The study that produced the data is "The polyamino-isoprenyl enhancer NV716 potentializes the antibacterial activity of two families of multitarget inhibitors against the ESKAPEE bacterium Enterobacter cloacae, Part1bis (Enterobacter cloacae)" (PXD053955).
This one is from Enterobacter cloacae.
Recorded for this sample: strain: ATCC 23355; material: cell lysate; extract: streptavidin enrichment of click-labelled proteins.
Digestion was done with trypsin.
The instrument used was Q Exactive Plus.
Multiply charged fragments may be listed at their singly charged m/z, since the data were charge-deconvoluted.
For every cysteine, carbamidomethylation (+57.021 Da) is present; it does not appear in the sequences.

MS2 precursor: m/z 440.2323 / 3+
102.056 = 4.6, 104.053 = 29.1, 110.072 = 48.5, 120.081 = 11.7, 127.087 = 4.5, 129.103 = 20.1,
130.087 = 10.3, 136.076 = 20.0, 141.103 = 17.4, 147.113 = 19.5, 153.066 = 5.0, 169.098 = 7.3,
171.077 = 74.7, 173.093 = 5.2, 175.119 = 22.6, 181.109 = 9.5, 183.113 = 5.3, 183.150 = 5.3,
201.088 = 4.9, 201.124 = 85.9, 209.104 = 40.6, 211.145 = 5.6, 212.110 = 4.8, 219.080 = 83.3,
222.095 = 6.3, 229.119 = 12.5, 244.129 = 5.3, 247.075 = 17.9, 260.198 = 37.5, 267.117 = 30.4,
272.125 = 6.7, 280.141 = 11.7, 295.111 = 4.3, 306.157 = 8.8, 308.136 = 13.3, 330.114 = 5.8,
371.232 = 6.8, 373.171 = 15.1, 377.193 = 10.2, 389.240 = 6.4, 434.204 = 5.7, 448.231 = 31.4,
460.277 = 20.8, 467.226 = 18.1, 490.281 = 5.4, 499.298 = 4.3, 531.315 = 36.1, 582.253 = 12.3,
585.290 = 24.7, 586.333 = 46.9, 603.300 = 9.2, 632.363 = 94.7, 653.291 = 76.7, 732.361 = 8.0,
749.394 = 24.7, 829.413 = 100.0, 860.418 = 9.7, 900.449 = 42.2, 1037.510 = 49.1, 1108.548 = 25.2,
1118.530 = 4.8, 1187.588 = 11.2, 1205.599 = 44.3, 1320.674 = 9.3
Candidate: LPAHAPFHSWR
How sure: 0.99
Molecular formula: C63H87N19O13; Precursor mass error: +1.5 ppm; Matched intensity: 33%; Cleavages seen: 9 of 10; Taxon: Enterobacter cloacae
Assigned peaks: 110.072 imm. H, 120.081 imm. F, 175.119 y1, 183.150 a2, 211.145 b2, 280.141 internal AHA, 306.157 internal PAH, 377.193 internal PAHA, 448.231 y3, 490.281 b5, 585.290 y4, 603.300 y10^2, 732.361 y5, 829.413 y6, 900.449 y7, 1037.510 y8, 1108.548 y9, 1187.588 y10-H2O, 1205.599 y10